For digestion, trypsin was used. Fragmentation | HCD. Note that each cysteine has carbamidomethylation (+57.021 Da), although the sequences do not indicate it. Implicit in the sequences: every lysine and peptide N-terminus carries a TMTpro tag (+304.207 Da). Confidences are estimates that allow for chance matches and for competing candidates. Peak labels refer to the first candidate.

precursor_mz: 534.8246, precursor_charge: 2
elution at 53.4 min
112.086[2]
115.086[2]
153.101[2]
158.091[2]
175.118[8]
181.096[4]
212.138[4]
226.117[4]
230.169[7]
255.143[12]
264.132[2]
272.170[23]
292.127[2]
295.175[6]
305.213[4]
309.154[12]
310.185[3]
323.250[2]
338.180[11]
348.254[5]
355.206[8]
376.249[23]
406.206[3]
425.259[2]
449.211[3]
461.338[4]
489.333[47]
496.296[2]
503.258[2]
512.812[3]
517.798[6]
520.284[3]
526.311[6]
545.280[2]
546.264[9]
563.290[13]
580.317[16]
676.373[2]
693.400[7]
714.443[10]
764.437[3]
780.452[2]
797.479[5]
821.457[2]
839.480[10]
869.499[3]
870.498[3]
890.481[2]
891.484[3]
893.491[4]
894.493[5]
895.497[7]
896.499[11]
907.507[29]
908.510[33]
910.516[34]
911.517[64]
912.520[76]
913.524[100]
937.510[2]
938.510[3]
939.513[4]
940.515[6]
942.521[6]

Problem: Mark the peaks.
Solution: y1+ +R (175.118), y2+ +P (272.170), y3+ +T[Dehydrated] (355.206), y5+ +PQ (580.317), y6+ +L (693.400), b1+ +A (376.249), b2+ +L (489.333), b4+ +PQ (714.443), b5+ +T[Dehydrated] (797.479), y1-NH3+ (158.091), y2-NH3+ (255.143), y3-NH3+ (338.180), y5-NH3+ (563.290), y6-NH3+ (676.373), b5-NH3+ (780.452), a1+ (348.254), a2+ (461.338), precursor-NH3++ (526.311), PQT[Dehydrated] internal (309.154), PQT[Dehydrated]P internal (406.206), Imm-R-NH3 (112.086), cleaved tag (305.213)

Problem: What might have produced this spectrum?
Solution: ALPQT[Dehydrated]PR
Reliability: highly likely

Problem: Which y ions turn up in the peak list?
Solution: y1, y2, y3, y5 and y6.